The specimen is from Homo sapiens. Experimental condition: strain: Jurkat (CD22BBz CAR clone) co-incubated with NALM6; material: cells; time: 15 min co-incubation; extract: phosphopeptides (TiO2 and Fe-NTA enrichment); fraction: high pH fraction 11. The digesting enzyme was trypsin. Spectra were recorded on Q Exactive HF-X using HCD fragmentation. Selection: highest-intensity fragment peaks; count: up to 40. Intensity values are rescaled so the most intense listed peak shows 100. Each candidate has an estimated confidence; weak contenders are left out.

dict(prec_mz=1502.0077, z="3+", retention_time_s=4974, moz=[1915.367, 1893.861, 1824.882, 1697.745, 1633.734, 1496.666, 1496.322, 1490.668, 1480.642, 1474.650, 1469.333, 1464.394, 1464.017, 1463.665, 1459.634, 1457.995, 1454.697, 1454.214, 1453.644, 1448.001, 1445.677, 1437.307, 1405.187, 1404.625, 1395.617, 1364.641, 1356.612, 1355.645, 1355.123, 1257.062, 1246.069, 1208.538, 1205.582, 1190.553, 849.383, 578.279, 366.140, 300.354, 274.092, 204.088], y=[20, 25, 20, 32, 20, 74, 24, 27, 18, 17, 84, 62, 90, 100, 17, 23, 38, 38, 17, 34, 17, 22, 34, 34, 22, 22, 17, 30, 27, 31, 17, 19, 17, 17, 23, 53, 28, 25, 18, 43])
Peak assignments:
y5: 578.279
y15^2+: 849.383
b21^2+: 1190.553
b22-H3PO4^2+: 1205.582
y11: 1208.538
b22-NH3^2+: 1246.069
y22^2+: 1257.062
b25-H3PO4^2+: 1355.123
y12: 1364.641
b25-NH3^2+: 1395.617
parent-H3PO4^3+: 1469.333
parent-NH3^3+: 1496.322
parent-NH3^3+ iso1: 1496.666
y15: 1697.745
b17: 1824.882
b18-H3PO4: 1893.861
Leading candidate: ELSNSVSTYRPFGLGSES(ph)PYKQPSDGM(ox)ERPSSLMDSSQEK
Confidence: 25%
Other candidates: ELSNS(ph)VSTYRPFGLGSESPYKQPSDGM(ox)ERPSSLMDSSQEK, 10%; ELSNSVS(ph)TYRPFGLGSESPYKQPSDGM(ox)ERPSSLMDSSQEK, 5%; ELSNSVSTYRPFGLGSES(ph)PYKQPSDGMERPSSLM(ox)DSSQEK, 5%
The fragments leave the site open.
Neutral mass: 4503.001 Da